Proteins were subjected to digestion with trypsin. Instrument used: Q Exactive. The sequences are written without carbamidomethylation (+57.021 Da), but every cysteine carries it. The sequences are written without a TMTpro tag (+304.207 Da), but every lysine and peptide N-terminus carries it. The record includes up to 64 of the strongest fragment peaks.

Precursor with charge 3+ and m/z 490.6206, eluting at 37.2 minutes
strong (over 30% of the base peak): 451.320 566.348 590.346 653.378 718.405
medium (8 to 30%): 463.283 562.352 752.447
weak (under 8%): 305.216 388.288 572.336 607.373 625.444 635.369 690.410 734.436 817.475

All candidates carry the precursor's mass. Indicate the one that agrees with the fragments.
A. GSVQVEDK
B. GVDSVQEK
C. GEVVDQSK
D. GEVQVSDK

Answer: D

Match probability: 99%
Annotation:
- 305.216: whole tag
- 451.320: y1
- 463.283: a2
- 562.352: a3
- 566.348: y2
- 572.336: b3-H2O
- 590.346: b3
- 635.369: y3-H2O
- 653.378: y3
- 690.410: a4
- 718.405: b4
- 734.436: y4-H2O
- 752.447: y4
- 817.475: b5